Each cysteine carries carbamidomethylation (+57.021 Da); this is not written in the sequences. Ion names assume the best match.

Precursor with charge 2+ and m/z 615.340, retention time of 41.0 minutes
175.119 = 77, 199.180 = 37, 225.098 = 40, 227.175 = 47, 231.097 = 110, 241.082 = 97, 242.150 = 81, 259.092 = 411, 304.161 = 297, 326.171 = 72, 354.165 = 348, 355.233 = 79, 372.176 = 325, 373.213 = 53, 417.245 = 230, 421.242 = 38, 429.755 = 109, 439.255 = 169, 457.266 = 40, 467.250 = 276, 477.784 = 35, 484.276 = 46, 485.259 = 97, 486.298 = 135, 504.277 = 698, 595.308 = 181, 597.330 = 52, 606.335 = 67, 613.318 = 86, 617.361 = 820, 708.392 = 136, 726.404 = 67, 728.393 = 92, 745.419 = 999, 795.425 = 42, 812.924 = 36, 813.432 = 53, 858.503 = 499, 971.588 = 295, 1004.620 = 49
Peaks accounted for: {"175.119": "y(1) +R", "304.161": "y(2) +E", "417.245": "y(3) +I", "504.277": "y(4) +S", "617.361": "y(5) +L", "745.419": "y(6) +Q", "373.213": "y(6)^2", "858.503": "y(7) +L", "429.755": "y(7)^2", "971.588": "y(8) +L", "486.298": "y(8)^2", "259.092": "b(2) +EE", "372.176": "b(3) +L", "485.259": "b(4) +L", "613.318": "b(5) +Q", "726.404": "b(6) +L", "813.432": "b(7) +S", "728.393": "y(6)-NH3", "421.242": "y(7)-NH3^2", "477.784": "y(8)-NH3^2", "241.082": "b(2)-H2O", "354.165": "b(3)-H2O", "467.250": "b(4)-H2O", "595.308": "b(5)-H2O", "708.392": "b(6)-H2O", "795.425": "b(7)-H2O", "231.097": "a(2)", "457.266": "a(4)", "606.335": "precursor-H2O^2", "199.180": "internal-LL-CO", "227.175": "internal-LL", "242.150": "internal-LQ", "355.233": "internal-LLQ", "484.276": "internal-ELLQ"}
Interpretation: EELLQLSIER (almost certain)
Molecular formula: C53H92N14O19; Calculated monoisotopic mass: 1228.6663 Da; Matched intensity: 94%; Residues the ladder does not order: none

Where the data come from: Sample details: run type: standard. Method used for fragmentation: HCD. Sample: chemically synthesised peptides.